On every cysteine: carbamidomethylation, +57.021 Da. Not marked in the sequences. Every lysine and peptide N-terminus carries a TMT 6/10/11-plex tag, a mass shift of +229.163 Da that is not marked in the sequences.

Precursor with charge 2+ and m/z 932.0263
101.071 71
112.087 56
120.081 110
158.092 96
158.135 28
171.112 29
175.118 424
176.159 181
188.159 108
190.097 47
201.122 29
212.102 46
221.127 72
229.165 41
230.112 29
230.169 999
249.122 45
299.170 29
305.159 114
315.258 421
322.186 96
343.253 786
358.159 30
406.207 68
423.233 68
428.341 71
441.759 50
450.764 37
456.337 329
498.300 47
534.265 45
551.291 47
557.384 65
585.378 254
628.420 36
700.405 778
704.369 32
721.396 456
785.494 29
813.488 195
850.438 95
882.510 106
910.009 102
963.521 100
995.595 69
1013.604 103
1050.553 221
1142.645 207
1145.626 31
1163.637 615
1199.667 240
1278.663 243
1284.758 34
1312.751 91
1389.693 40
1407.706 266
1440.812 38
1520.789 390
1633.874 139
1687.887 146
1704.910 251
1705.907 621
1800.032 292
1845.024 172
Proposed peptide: LLEDLSLEGLQTFR, probability 0.99
Calculated mass: 1862.0352 Da
Error: +1.5 ppm
Share of listed intensity explained: 79%
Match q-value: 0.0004
Protein's organism: Nematostella vectensis
Observed mass: 1862.038 Da
Peak assignments: immonium Q (101.071) | immonium R-NH3 (112.087) | immonium F (120.081) | y1-NH3 (158.092) | internal GL (171.112) | y1 (175.118) | internal LS (201.122) | internal QT-H2O (212.102) | internal TF-CO (221.127) | internal QT (230.112) | intact tag (230.169) | internal TF (249.122) | internal GLQ (299.170) | y2-NH3 (305.159) | a1 (315.258) | y2 (322.186) | b1 (343.253) | internal LED (358.159) | y3-NH3 (406.207) | y3 (423.233) | a2 (428.341) | b2 (456.337) | y4-NH3 (534.265) | y4 (551.291) | a3 (557.384) | b3 (585.378) | b4 (700.405) | y6 (721.396) | a5 (785.494) | b5 (813.488) | y7 (850.438) | b6-H2O (882.510) | y8 (963.521) | b7-H2O (995.595) | b7 (1013.604) | y9 (1050.553) | b8 (1142.645) | y10-H2O (1145.626) | y10 (1163.637) | b9 (1199.667) | y11 (1278.663) | a10 (1284.758) | b10 (1312.751) | y12-H2O (1389.693) | y12 (1407.706) | b11 (1440.812) | y13 (1520.789)

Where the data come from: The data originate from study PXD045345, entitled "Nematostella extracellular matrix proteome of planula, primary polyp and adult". Species of origin: Nematostella vectensis. Sample conditions: material: decellularized mesoglea (extracellular matrix). Proteins were digested with trypsin. The measurements were made on Q Exactive.